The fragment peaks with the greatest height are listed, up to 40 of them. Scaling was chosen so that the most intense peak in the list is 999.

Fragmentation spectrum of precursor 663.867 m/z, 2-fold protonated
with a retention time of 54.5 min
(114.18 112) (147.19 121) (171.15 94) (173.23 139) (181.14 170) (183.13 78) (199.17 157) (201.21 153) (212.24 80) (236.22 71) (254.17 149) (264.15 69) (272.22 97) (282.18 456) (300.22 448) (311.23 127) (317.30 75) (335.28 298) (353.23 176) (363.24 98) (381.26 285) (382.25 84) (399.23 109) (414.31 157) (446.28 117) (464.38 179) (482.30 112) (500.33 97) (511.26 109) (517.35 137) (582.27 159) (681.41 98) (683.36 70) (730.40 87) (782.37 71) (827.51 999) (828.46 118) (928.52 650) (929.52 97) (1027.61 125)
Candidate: (ac)-VGTVTPNVAEAVK - 0.80
Neutral mass: 1325.719 Da
Fragment assignments: 114.18 (a1), 147.19 (y1), 171.15 (a2), 181.14 (b2-H2O), 199.17 (b2), 272.22 (a3), 282.18 (b3-H2O), 300.22 (b3), 317.30 (y3), 381.26 (b4-H2O), 382.25 (b4-H2O M+1), 399.23 (b4), 414.31 (y8(2+)), 446.28 (y4), 482.30 (b5-H2O), 500.33 (b5), 517.35 (y5), 683.36 (a7), 730.40 (y7), 782.37 (a8), 827.51 (y8), 828.46 (y8 M+1), 928.52 (y9), 929.52 (y9 M+1), 1027.61 (y10)

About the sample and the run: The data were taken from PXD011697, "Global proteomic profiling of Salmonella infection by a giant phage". The biological material was derived from Salmonella phage SPN3US. Conditions of this sample: material: cells; medium: M9CA medium with glucose. Digested with trypsin. Data acquired on Orbitrap Fusion Lumos. Fragments were measured at unit resolution, so match them within 0.5 m/z.